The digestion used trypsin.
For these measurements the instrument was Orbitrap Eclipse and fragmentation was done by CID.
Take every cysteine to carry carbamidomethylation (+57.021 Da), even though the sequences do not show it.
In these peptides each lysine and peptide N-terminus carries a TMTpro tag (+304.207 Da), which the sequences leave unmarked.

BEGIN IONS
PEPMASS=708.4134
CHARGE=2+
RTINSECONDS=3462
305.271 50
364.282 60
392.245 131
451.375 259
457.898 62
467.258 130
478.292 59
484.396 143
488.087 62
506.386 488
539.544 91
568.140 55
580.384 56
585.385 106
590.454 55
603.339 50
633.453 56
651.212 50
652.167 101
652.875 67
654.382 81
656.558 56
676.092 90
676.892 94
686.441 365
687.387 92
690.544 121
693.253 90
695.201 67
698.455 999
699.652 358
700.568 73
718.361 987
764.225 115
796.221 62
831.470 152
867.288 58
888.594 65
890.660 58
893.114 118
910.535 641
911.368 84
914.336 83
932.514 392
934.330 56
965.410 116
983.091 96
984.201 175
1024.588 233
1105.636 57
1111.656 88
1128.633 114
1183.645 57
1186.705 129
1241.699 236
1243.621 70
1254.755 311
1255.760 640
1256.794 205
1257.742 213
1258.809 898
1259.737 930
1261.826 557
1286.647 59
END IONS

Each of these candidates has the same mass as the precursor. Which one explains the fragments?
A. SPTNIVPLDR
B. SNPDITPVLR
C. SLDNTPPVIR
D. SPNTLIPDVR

B fits best. A count of matched b and y ions gives 3 for A, 11 for B, 5 for C and 4 for D.

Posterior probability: 0.99
Identified fragments:
y5 585.385
y6 698.455
y8 910.535
y9 1024.588
b1 392.245
b3 603.339
b4 718.361
b5 831.470
b6 932.514
b8 1128.633
b9 1241.699
a2 478.292